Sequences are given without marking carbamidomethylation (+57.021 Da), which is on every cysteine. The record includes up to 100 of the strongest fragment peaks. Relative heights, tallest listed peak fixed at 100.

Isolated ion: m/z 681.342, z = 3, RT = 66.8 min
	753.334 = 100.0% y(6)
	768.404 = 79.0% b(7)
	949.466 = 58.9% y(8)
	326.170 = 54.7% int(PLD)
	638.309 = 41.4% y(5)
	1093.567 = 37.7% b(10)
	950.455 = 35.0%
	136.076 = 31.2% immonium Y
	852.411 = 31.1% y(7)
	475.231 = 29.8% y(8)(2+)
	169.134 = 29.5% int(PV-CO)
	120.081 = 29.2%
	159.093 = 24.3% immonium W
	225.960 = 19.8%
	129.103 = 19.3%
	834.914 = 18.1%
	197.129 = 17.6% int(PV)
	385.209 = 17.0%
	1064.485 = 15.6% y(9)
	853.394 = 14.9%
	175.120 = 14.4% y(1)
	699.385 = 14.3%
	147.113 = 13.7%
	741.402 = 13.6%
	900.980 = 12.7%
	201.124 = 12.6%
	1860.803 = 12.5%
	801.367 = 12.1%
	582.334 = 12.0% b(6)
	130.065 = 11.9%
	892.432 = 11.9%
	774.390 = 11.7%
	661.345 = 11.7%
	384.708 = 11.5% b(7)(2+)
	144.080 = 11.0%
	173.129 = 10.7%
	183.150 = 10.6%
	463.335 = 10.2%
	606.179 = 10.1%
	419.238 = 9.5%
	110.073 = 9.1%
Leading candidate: KGPADIWPLDPVN[Deamidated]GGWYR (90%)
Calculated monoisotopic mass: 2041.0058 Da
Cleavages seen: 8 of 17
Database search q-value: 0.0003

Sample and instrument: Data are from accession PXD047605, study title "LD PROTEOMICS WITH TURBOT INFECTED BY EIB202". Origin (species): Scophthalmus maximus. Recorded for this sample: material: liver lipid droplets; time: 48 hours post-injection; treatment: PBS injection (control). The proteins underwent trypsin digestion. Spectra were acquired by HCD fragmentation; the instrument was Q Exactive HF.